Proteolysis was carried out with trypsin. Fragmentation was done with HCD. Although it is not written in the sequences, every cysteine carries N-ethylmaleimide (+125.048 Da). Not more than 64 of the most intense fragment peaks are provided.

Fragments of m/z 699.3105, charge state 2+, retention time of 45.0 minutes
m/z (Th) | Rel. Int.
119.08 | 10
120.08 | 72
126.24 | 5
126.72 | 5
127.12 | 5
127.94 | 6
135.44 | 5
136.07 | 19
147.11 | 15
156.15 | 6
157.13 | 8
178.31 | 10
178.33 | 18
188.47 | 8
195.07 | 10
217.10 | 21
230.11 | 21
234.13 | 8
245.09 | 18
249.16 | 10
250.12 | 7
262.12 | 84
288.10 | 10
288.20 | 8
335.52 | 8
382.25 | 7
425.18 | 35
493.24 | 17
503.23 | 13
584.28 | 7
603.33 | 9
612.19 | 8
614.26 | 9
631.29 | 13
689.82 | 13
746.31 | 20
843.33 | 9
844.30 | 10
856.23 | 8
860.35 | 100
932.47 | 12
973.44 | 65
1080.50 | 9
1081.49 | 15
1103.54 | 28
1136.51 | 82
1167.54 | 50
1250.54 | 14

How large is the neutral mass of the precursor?
Using (m/z − 1.00728) × 2, the mass is 1396.606 Da.

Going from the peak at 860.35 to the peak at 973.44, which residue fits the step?
Here the gap is 113.09, a match for leucine or isoleucine (L/I) with its residue mass of 113.08.

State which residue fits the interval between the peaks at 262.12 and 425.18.
The gap amounts to 163.06; the matching residue is tyrosine (Y) at residue mass 163.06.

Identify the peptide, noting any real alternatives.
FNYINDQCQK
Probability correct: 0.99
Close rivals: none in contention

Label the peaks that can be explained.
860.35 [y6], 262.12 [b2], 1136.51 [y8], 120.08 [imm(F)], 973.44 [y7], 425.18 [b3], 746.31 [y5], 136.07 [imm(Y)], 245.09 [b2-NH3], 147.11 [y1], 1250.54 [y9], 631.29 [y4], 503.23 [y3], 614.26 [y4-NH3], 843.33 [y6-NH3], 234.13 [a2]

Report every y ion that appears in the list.
y1, y3, y4, y5, y6, y7, y8 and y9.